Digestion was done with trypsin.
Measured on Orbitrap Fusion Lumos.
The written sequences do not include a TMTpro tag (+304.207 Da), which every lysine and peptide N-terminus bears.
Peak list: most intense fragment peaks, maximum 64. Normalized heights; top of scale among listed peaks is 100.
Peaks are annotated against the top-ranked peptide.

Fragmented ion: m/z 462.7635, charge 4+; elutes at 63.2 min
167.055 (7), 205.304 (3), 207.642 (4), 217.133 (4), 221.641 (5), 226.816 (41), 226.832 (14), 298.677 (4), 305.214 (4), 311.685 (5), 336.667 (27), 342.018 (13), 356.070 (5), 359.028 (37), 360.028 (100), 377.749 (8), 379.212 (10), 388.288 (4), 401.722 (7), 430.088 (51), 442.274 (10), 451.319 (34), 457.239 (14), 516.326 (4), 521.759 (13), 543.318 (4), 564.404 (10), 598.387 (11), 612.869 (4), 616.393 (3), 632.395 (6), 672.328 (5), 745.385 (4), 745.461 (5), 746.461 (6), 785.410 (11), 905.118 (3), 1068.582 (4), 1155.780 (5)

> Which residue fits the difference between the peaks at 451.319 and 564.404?
The observed gap, 113.085, agrees with the residue mass of leucine or isoleucine (L/I), 113.084.

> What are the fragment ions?
b(1)^2 (221.641); intact tag (305.214); b(3)^2 (336.667); b(1) (442.274); y(1) (451.319); b(5)^2 (457.239); b(6)^2 (521.759); y(2) (564.404); b(3) (672.328); b(4) (785.410)

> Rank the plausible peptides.
HDDLQELELK
Probability correct: 0.99

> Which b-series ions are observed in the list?
b1, b3, b4, b5 and b6.

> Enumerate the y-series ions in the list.
y1 and y2.